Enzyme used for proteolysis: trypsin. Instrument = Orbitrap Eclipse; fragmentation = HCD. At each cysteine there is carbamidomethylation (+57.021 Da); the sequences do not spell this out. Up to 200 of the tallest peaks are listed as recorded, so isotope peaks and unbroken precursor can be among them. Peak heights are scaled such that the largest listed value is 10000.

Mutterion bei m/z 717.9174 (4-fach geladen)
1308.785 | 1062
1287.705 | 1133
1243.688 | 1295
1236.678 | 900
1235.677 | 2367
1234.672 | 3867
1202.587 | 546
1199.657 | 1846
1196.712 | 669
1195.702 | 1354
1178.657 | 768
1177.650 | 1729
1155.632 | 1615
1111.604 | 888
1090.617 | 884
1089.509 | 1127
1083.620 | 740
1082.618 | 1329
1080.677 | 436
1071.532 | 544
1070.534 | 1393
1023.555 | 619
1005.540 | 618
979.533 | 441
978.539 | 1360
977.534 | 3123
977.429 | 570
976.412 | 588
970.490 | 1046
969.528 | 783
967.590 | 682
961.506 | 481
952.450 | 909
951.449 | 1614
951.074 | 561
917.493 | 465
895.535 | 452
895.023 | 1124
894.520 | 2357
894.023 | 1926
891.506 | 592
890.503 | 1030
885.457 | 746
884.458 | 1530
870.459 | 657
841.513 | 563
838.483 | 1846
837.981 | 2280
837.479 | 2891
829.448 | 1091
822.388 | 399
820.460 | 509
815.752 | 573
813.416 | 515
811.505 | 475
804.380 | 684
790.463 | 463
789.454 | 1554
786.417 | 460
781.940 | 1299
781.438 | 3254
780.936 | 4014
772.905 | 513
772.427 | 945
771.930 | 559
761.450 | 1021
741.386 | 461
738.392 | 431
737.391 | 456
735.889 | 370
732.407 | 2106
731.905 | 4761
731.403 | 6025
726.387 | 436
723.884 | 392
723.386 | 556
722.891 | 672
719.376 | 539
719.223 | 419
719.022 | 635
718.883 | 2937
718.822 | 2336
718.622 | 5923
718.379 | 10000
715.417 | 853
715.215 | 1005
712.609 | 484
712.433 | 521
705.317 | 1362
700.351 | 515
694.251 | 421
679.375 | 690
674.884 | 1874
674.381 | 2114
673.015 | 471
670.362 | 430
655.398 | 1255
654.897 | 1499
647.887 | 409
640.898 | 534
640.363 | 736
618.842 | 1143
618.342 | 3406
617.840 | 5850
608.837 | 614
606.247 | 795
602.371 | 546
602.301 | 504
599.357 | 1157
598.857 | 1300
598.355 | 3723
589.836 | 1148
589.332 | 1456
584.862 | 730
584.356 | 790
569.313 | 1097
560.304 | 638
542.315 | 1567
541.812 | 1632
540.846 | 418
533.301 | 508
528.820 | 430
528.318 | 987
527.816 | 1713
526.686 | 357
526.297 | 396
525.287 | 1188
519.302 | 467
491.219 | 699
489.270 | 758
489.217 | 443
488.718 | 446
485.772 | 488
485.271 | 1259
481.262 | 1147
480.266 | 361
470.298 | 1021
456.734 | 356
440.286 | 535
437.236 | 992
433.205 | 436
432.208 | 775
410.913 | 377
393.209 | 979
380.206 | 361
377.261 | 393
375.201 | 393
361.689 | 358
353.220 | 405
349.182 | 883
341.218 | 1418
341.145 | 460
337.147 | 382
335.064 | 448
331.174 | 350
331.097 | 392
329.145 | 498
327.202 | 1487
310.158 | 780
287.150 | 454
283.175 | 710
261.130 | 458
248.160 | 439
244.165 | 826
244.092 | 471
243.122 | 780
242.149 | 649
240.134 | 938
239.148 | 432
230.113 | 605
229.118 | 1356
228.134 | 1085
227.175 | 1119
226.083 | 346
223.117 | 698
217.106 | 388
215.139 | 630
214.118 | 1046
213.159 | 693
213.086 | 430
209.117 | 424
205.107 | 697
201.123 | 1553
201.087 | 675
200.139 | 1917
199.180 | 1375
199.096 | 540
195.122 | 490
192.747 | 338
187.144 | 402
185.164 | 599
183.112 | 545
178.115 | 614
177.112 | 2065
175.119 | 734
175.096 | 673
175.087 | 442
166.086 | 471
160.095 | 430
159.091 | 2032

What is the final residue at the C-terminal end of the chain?
Lysine [K].

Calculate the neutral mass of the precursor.
(m/z − 1.00728) × 4 = 2867.640 Da.

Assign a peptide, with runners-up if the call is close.
VEKLQKNEILLVNIGSLSTGGRISATK 0.99

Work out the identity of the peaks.
185.164  int(LV-CO)
199.180  int(IL-CO)
200.139  int(NI-CO)
201.123  a2
213.159  int(LV)
214.118  int(VN)
226.083  int(NE-H2O)
227.175  int(IL)
228.134  int(NI)
229.118  b2
242.149  int(LQ)
244.092  int(NE)
248.160  y2
327.202  int(LVN)
440.286  int(LLVN)
470.298  b4
480.266  y10-H2O++
485.271  b8++
485.772  b8++ isotope
489.270  y10++
533.301  b9-NH3++
541.812  b9++
542.315  b9++ isotope
589.332  y12++
589.836  y12++ isotope
598.355  b5
599.357  b5 isotope
608.837  y13-H2O++
617.840  y13++
618.342  y13++ isotope
618.842  y13++ 2nd isotope
654.897  b11++
655.398  b11++ isotope
674.381  y14++
674.884  y14++ isotope
722.891  y15-NH3++
731.403  y15++
731.905  y15++ isotope
732.407  y15++ 2nd isotope
761.450  b13++
771.930  y16-H2O++
772.427  y8-NH3
780.936  y16++
781.438  y16++ isotope
781.940  y16++ 2nd isotope
789.454  y8
790.463  y8 isotope
837.479  y17++
837.981  y17++ isotope
838.483  y17++ 2nd isotope
890.503  y9
891.506  y9 isotope
894.023  y18++
894.520  y18++ isotope
895.023  y18++ 2nd isotope
969.528  b8
977.534  y10
978.539  y10 isotope
1082.618  b9
1083.620  b9 isotope
1090.617  y11
1177.650  y12
1178.657  y12 isotope
1195.702  b10
1196.712  b10 isotope
1234.672  y13
1235.677  y13 isotope
1236.678  y13 2nd isotope
1308.785  b11

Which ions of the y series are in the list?
y2, y8, y9, y10, y11, y12, y13, y14, y15, y16, y17 and y18.